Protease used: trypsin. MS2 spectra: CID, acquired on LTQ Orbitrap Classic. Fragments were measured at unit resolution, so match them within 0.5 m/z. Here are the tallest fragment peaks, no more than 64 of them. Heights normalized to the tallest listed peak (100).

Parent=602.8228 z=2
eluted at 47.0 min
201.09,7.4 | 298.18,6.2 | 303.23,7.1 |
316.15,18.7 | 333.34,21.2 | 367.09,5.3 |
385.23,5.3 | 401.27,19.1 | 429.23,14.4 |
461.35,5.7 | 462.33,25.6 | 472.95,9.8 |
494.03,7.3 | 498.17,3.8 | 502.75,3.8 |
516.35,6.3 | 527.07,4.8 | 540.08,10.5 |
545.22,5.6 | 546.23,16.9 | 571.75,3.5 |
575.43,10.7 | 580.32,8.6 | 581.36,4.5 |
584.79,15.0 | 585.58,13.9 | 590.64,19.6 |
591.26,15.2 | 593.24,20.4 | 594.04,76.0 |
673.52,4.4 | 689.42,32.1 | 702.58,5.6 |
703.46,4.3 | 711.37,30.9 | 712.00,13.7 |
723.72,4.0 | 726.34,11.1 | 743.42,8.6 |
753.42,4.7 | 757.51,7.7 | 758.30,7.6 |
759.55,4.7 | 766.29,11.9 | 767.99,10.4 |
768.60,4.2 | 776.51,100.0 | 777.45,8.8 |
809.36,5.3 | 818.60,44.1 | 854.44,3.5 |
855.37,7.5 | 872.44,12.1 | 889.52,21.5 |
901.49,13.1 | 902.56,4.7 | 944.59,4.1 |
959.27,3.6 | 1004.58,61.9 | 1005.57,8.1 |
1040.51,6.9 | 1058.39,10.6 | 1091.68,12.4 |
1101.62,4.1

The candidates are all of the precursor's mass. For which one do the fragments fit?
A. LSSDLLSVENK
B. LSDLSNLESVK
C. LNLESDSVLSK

Pick B, LSDLSNLESVK. b and y ions matched in the spectrum: 10 for A, 18 for B and 4 for C.

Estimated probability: 99%
Fragment assignments:
776.51: y7
594.04: precursor-H2O²⁺
1004.58: y9
689.42: y6
462.33: y4
889.52: y8
333.34: y3
401.27: a4
316.15: b3
546.23: y10²⁺
429.23: b4
1091.68: y10
872.44: b8
726.34: b7-NH3
575.43: y5
777.45: y7 isotope
743.42: b7
1005.57: y9 isotope
855.37: b8-NH3
201.09: b2
1040.51: b10-H2O
516.35: b5
298.18: b3-H2O
502.75: y9²⁺
854.44: b8-H2O